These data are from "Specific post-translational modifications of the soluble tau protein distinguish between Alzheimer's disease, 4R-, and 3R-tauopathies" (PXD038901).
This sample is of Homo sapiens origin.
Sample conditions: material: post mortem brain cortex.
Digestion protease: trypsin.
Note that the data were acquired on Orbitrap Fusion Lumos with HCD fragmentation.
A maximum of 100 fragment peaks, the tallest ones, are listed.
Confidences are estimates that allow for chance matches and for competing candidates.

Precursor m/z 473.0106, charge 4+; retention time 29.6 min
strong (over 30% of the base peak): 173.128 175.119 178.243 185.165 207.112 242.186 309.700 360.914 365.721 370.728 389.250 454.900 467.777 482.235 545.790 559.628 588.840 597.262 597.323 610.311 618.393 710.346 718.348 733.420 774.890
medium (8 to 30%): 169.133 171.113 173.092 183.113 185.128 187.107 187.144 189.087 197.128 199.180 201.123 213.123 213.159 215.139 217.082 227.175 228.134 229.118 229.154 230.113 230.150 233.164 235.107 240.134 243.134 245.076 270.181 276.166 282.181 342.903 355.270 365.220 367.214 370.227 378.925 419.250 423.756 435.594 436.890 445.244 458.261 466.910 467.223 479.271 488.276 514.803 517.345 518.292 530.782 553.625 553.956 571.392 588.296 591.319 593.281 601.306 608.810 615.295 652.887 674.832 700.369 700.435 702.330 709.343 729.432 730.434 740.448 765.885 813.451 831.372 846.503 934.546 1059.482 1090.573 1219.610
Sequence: VLKISEEDELDTKLTR
Match confidence: 99%
Could also be: none close
Calculated monoisotopic mass: 1888.0153 Da; Precursor mass error: -1.1 ppm; Explained intensity: 38%; Bond coverage: 15 of 15; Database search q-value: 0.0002; Source protein: Astrocytic phosphoprotein PEA-15 (PEA15, Q15121); Protein positions: 86-101
Fragment assignments: {"175.119": "y1", "185.165": "a2", "213.159": "b2", "276.166": "y2", "309.700": "y5(2+)", "355.270": "internal LKI", "367.214": "y6(2+)", "389.250": "y3", "423.756": "y7(2+)", "458.261": "internal KISE", "479.271": "y8-18(2+)", "488.276": "y8(2+)", "517.345": "y4", "545.790": "y9(2+)", "559.628": "y14(3+)", "597.323": "y15(3+)", "601.306": "y10-18(2+)", "610.311": "y10(2+)", "618.393": "y5", "674.832": "y11(2+)", "709.343": "y12-18(2+)", "718.348": "y12(2+)", "733.420": "y6", "765.885": "y13-18(2+)", "774.890": "y13(2+)", "846.503": "y7", "1090.573": "y9", "1219.610": "y10"}